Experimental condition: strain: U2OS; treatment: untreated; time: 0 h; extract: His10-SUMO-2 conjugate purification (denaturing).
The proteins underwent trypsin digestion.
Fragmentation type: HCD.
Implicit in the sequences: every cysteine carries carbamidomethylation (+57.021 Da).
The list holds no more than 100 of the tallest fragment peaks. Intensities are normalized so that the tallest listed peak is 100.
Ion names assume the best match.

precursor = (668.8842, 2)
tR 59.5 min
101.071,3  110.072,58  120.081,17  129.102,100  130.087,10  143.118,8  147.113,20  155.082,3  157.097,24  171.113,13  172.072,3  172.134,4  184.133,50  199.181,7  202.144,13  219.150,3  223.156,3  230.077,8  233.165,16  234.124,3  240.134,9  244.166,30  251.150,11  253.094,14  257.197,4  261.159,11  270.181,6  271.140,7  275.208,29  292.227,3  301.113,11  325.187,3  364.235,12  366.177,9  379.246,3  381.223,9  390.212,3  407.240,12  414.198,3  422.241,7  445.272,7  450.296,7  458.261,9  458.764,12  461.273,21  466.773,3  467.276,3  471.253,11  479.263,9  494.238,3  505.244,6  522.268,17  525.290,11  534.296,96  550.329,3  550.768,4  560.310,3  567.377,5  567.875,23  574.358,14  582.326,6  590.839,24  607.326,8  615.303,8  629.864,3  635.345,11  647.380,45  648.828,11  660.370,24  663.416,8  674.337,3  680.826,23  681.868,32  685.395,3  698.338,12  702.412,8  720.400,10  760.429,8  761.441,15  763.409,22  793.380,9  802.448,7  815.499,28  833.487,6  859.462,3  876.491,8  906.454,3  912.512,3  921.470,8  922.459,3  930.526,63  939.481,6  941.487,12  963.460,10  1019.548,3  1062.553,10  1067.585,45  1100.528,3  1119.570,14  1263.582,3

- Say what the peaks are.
  y1 +K 147.113, y2 +K 275.208, y4 +GE 461.273, y5 +I 574.358, y6 +Q 702.412, y7 +L 815.499, y8 +D 930.526, y9 +H 1067.585, y9^2 534.296, y10^2 +L 590.839, b1 +[Carbamyl]-L 157.097, b2 +L 270.181, b3 +H 407.240, b4 +D 522.268, b5 +L 635.345, b6 +Q 763.409, b7 +I 876.491, b9 +GE 1062.553, y1-NH3 130.087, y2-H2O 257.197, y8-H2O 912.512, y9-H2O^2 525.290, y10-NH3^2 582.326, b7-NH3 859.462, b8-H2O^2 458.261, a1 129.102, a3 379.246, prec-NH3^2 660.370, int. IG-CO 143.118, int. IG 171.113, int. LH-CO 223.156, int. LH 251.150, int. HD 253.094, int. LHD 366.177, int. LHDL 479.263, int. HDLQ 494.238, Q immonium 101.071, H immonium 110.072

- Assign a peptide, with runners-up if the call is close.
  [Carbamyl]-LLHDLQIGEKK (confident, 99%)

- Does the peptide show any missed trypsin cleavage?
  Cleavage did not occur after K10; the total is 1.

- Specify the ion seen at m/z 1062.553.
  Peak m/z 1062.553 -> b9: the first 9 residues (LLHDLQIGE), charge 1+.

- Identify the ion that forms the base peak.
  Peak m/z 129.102 -> a1: the first residue (L), charge 1+, minus CO.

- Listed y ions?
  y1, y2, y4, y5, y6, y7, y8, y9 and y10.